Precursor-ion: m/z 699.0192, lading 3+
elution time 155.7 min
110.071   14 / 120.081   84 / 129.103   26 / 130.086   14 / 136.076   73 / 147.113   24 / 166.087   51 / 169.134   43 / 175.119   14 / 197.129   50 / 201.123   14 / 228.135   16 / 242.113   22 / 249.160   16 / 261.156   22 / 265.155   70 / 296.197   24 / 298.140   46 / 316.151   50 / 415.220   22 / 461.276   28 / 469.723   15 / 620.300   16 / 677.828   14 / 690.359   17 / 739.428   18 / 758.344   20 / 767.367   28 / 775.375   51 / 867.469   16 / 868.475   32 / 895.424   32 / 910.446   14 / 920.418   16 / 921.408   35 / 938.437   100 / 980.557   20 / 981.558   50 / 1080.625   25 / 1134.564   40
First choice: ATNIEVLPNTFQFTNETR
Conf.: probable
Not ruled out: none close
Mods: none
Molecular formula: C92H143N25O31
Monoisotopic mass: 2094.0382 Da
Cleavages seen: 5 of 17
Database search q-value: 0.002
Measured neutral mass: 2094.036 Da
Marked peaks:
ion	m/z
y1	175.12
y5	620.30
y6	767.37
y7	895.42
y11(2+)	677.83
immonium F	120.08

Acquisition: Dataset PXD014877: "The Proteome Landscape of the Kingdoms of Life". Recorded for this sample: organism: Gallus gallus; fraction: high-pH fraction 7. Proteins were subjected to digestion with trypsin. Instrument: Q Exactive (fragmentation by HCD).